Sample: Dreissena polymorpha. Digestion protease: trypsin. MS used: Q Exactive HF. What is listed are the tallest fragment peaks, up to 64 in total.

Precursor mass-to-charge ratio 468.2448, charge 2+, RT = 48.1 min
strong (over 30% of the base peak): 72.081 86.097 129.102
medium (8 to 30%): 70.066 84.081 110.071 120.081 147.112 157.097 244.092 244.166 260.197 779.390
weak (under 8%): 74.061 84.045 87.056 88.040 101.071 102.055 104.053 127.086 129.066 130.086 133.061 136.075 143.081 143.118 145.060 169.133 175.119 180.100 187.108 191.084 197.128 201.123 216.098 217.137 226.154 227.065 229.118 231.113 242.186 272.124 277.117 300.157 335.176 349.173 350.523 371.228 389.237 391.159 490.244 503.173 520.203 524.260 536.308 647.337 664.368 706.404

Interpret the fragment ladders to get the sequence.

A neutral mass of 934.475 Da follows from the precursor at m/z 468.2448 with charge 2+.

y series, C-terminal residue first, counted from water plus a proton (19.018):
y1 147.112: +128.094 = K
y2 260.197: +113.085 = L/I
y3 389.237: +129.040 = E
y4 536.308: +147.071 = F
y5 664.368: +128.060 = Q
y6 779.390: +115.022 = D
Intact peptide (MH+) less the final y ion: 156.09 = perhaps R, or G + V (order unknown)

b-ion ladder, read starting at the N-terminus, from a single proton (1.007):
b 157.097: +156.090 = perhaps R, or G + V (order unknown)
b 272.124: +115.027 = D

Sequence with mass gaps: <156.090>DQFELK. Mass does not tell L from I, so L stands for either.

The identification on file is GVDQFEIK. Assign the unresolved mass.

156.090 = GV (calculated 156.090)
Its calculated mass is 934.476 Da, and the precursor gives 934.475.

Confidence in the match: high
Fragment ions: 72.081 is immonium V | 84.045 is immonium E-H2O | 84.081 is immonium K-NH3 | 86.097 is immonium L/I | 88.040 is immonium D | 101.071 is immonium Q | 102.055 is immonium E | 120.081 is immonium F | 129.102 is a(2) | 130.086 is y(1)-NH3 | 147.112 is y(1) | 157.097 is b(2) | 216.098 is int. DQ-CO | 242.186 is y(2)-H2O | 244.092 is int. DQ | 260.197 is y(2) | 272.124 is b(3) | 277.117 is int. FE | 371.228 is y(3)-H2O | 389.237 is y(3) | 391.159 is int. DQF | 520.203 is int. DQFE | 536.308 is y(4) | 647.337 is y(5)-NH3 | 664.368 is y(5) | 779.390 is y(6)